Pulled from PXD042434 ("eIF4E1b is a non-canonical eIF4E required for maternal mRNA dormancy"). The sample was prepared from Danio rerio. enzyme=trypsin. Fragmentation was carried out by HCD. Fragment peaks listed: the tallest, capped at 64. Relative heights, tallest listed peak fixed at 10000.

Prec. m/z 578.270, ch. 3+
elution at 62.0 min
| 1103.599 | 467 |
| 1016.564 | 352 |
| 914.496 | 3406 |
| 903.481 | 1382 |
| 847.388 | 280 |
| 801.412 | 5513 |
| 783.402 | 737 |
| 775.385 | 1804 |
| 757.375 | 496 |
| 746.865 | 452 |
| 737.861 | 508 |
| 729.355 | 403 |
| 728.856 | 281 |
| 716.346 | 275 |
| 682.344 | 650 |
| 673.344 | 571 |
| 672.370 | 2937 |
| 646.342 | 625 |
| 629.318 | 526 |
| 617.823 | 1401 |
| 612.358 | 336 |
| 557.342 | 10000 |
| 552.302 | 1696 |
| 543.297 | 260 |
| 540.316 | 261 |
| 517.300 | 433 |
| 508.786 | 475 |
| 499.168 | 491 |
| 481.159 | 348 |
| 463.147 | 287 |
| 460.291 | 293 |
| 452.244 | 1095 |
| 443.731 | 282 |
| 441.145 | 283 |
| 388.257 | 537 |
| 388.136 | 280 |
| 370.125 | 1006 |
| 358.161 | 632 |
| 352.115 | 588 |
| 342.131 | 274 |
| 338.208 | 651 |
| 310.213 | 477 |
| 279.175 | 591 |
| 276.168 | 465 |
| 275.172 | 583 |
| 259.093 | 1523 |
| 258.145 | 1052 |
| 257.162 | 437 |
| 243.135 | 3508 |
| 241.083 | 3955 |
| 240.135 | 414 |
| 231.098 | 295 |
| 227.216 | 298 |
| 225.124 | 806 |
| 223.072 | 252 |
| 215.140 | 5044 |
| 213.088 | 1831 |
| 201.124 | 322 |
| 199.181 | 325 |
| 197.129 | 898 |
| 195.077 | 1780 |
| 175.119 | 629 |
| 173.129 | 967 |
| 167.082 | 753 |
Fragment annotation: 275.17: y2 | 388.26: y3 | 517.30: y4 | 646.34: y5 | 775.39: y6 | 903.48: y7 | 452.24: y7^2 | 1016.56: y8 | 508.79: y8^2 | 1103.60: y9 | 552.30: y9^2 | 617.82: y10^2 | 682.34: y11^2 | 746.87: y12^2 | 241.08: b2 | 370.13: b3 | 499.17: b4 | 257.16: y2-18 | 258.15: y2-17 | 629.32: y5-17 | 757.38: y6-18 | 443.73: y7-17^2 | 543.30: y9-18^2 | 673.34: y11-18^2 | 737.86: y12-18^2 | 223.07: b2-18 | 352.12: b3-18 | 481.16: b4-18 | 213.09: a2 | 342.13: a3 | 388.14: internal-EEE
Proposed peptides:
1. [Gln->pyro-Glu]-QEEEMSLKEEELQK, 99%
PTMs: cyclisation to pyroglutamate on the N-terminus | Chemical formula: C72H117N17O30S | Matched intensity: 35% | Bond coverage: 11 of 13 | Species: Danio rerio | Precursor neutral mass: 1731.788 Da
Another precursor seems to contribute: ELIEDPALTR/2 at m/z 578.81, with 175.12: y1 | 243.14: b2 | 276.17: y2 | 460.29: y4 | 557.34: y5 | 672.37: y6 | 801.41: y7 | 914.50: y8